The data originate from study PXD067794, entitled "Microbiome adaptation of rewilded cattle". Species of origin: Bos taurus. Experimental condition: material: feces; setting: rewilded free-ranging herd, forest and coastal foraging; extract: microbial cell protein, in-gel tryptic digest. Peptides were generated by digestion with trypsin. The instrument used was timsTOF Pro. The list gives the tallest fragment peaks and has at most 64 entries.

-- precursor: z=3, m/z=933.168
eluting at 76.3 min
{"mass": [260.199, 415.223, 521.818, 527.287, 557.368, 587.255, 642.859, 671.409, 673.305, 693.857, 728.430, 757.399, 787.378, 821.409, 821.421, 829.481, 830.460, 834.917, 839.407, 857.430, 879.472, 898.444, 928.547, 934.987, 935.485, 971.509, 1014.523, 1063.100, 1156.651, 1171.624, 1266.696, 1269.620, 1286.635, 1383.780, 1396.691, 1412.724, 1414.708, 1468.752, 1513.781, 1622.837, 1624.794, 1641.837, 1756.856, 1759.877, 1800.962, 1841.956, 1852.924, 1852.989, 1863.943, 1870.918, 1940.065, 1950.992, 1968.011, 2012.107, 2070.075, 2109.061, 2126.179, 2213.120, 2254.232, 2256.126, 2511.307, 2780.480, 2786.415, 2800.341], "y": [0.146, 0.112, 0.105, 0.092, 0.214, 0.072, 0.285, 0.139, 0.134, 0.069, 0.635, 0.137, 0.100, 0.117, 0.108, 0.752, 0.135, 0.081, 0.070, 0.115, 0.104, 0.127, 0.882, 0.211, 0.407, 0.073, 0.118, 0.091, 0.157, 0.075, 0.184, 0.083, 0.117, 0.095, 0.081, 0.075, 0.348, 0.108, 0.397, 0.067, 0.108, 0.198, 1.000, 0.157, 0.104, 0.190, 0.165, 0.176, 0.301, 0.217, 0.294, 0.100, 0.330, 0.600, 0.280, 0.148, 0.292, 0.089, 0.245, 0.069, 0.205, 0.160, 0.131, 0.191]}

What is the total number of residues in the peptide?
Number of residues: 26.

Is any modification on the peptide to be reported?
No, nothing to report.

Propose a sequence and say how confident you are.
TALEEEIASKVDQVQDIVTGNPTVIK (secure)

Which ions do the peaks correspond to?
y2 (260.199), y5 (557.368), y6 (671.409), y7 (728.430), y8 (829.481), y9 (928.547), y11 (1156.651), y12(2+) (642.859), y13 (1383.780), y19 (2012.107), y20(2+) (1063.100), y21 (2254.232), b4 (415.223), b6 (673.305), b8 (857.430), b11 (1171.624), b12 (1286.635), b13 (1414.708), b14 (1513.781), b14(2+) (757.399), b15 (1641.837), b15(2+) (821.421), b16 (1756.856), b17(2+) (935.485), b19 (2070.075), y12-18 (1266.696), b8-18 (839.407), b12-17 (1269.620), b13-18 (1396.691), b15-17 (1624.794), b17-17 (1852.924), b18-18 (1950.992), b20-18 (2109.061)

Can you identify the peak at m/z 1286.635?
That peak, m/z 1286.635, is b12: the first 12 residues (TALEEEIASKVD), charge 1+.

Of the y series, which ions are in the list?
y2, y5, y6, y7, y8, y9, y11, y12, y13, y19, y20 and y21.

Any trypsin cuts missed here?
It contains 1, located after K10.

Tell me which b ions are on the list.
b4, b6, b8, b11, b12, b13, b14, b15, b16, b17 and b19.